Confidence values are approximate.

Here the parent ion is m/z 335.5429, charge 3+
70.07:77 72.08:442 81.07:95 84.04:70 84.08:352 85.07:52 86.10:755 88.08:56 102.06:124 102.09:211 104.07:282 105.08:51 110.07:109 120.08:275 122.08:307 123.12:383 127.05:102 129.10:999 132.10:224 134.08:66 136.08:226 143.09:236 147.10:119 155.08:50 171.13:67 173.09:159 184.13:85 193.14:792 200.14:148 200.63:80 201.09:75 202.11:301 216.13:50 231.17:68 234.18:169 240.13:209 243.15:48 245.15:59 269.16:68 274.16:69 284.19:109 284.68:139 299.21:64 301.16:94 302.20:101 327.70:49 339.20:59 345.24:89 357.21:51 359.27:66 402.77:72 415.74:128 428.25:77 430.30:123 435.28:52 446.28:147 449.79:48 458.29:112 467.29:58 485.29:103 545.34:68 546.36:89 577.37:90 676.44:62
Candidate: AEKVFAKVL (0.80); else something else (0.20)
Fragment matches: 86.10 (imm. L/I), 72.08 (imm. V), 84.08 (imm. K-NH3), 120.08 (imm. F), 132.10 (y1), 173.09 (a2), 446.28 (internal-KVFA), 102.06 (imm. E), 430.30 (y4), 458.29 (y8-H2O^2), 577.37 (y5), 428.25 (b4), 201.09 (b2), 402.77 (y7^2), 84.04 (imm. E-H2O), 231.17 (y2), 359.27 (y3), 299.21 (internal-AKV), 676.44 (y6), 339.20 (internal-EKV-H2O), 467.29 (y8^2), 357.21 (internal-EKV)

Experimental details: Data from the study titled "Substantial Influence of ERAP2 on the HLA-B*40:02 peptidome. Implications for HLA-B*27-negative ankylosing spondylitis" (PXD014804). Taxonomy: Homo sapiens. The sample: strain: HMy2.C1R transfected with HLA-B*40:02; material: B lymphoblastoid cells; extract: HLA class I-bound peptides (W6/32 immunoaffinity, acid elution). Protease treatment was omitted before the peptides were measured. MS2 spectra: HCD, acquired on Q Exactive.